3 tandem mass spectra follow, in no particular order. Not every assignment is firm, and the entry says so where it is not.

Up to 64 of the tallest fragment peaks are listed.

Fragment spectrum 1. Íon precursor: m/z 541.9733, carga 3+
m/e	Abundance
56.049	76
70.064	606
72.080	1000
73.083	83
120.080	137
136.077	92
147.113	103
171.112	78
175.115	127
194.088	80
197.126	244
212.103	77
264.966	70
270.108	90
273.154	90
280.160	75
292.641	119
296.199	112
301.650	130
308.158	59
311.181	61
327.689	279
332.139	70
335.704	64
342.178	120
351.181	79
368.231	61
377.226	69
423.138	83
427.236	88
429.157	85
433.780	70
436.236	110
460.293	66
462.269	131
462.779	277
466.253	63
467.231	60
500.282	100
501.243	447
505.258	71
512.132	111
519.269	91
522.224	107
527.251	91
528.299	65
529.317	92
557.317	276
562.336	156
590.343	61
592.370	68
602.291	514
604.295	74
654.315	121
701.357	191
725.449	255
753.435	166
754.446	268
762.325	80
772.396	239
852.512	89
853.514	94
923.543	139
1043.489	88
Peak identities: 70.064 imm(P) | 72.080 imm(V) | 73.083 imm(V) iso1 | 120.080 imm(F) | 171.112 internal VA | 194.088 y(3)-NH3 2+ | 212.103 internal PN | 292.641 y(5)-H2O 2+ | 296.199 internal VPV | 301.650 y(5) 2+ | 311.181 internal RPG | 327.689 b(6) 2+ | 342.178 y(6)-H2O 2+ | 351.181 y(6) 2+ | 377.226 b(7) 2+ | 427.236 y(8)-H2O 2+ | 436.236 y(8) 2+ | 462.269 b(9) 2+ | 501.243 y(4) | 557.317 b(5) | 562.336 b(11) 2+ | 602.291 y(5) | 701.357 y(6) | 725.449 a(7) | 753.435 b(7) | 772.396 y(7) | 852.512 b(8) | 853.514 b(8) iso1 | 923.543 b(9)
Match: FRPGVPVVAVTPNDR
Est. probability: 0.99
Precursor error: +5.4 ppm | Cleavages seen: 7 of 14

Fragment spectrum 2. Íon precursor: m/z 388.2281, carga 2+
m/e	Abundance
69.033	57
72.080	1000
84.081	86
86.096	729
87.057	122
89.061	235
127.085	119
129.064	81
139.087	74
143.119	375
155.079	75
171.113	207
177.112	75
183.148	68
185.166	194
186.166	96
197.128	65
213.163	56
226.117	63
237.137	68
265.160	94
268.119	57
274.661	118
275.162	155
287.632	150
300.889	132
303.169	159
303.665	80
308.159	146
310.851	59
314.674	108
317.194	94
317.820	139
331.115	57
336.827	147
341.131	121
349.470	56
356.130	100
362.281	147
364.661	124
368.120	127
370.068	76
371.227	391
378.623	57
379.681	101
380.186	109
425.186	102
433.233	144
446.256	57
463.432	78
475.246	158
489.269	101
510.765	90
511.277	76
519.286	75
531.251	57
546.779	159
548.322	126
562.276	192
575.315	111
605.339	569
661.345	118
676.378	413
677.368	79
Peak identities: 72.080 imm(V) | 86.096 imm(L/I) | 143.119 a(2) | 171.113 b(2) | 226.117 internal AGP | 274.661 y(4) 2+ | 303.169 y(5) 2+ | 548.322 y(4) | 605.339 y(5) | 676.378 y(6)
Match: VAGPLYR
Est. probability: 0.70

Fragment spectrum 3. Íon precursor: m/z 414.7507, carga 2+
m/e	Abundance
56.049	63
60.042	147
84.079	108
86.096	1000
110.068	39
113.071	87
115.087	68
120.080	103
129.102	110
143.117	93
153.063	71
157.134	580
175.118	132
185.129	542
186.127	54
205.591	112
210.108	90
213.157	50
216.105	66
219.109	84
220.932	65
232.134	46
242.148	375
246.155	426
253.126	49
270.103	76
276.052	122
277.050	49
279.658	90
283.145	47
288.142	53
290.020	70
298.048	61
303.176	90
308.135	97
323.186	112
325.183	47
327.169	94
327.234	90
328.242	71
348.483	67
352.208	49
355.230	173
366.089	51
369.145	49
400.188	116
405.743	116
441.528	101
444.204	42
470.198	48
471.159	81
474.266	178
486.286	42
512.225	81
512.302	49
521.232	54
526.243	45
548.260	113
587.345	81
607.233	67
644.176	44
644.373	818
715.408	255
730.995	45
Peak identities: 86.096 imm(L/I) | 157.134 a(2) | 175.118 y(1) | 185.129 b(2) | 242.148 b(3) | 246.155 y(2) | 355.230 b(4) | 405.743 p-H2O 2+ | 474.266 y(4) | 587.345 y(5) | 644.373 y(6) | 715.408 y(7)
Match: LAGIIDAR
Est. probability: 0.99
Precursor error: +0.4 ppm | Cleavages seen: 6 of 7

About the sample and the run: The biological source of the sample is Haloferax mediterranei ATCC 33500. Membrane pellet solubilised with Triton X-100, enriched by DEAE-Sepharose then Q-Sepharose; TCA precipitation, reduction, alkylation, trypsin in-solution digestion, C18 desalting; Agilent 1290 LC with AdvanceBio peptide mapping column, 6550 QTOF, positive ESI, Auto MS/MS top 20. The proteins were cleaved with trypsin. These are CID spectra.